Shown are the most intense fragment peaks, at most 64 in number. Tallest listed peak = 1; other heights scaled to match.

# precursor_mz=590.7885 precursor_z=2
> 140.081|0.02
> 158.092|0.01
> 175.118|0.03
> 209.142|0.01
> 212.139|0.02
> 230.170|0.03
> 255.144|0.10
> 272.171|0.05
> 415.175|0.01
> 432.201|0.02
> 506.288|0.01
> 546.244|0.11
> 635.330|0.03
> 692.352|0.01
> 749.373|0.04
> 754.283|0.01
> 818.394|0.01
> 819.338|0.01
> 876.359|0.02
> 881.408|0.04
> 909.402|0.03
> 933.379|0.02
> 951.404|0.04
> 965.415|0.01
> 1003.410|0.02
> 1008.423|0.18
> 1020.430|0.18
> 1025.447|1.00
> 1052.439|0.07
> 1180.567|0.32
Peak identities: 175.118 y1, 272.171 y2, 432.201 y3, 546.244 y5, 819.338 y8, 506.288 b3, 635.330 b4, 692.352 b5, 749.373 b6, 909.402 b7, 158.092 y1-NH3, 255.144 y2-NH3, 415.175 y3-NH3, 881.408 a7, 1180.567 precursor
Assignment: (tmtpro)-GGSEGGC(cam)PR 99%
Formula: C40[13C]7H78N14[15N]2O17S | Calculated mass: 1179.5627 Da | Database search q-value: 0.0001 | Protein's organism: Mus musculus | Order not shown by the fragments: G2-S3

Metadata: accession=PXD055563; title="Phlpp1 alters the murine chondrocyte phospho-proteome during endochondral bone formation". Organism(s): Mus musculus. Conditions of this sample: material: chondrocytes; extract: total protein (unenriched); fraction: 12. The proteins had been digested by trypsin. The instrument was Orbitrap Fusion Lumos.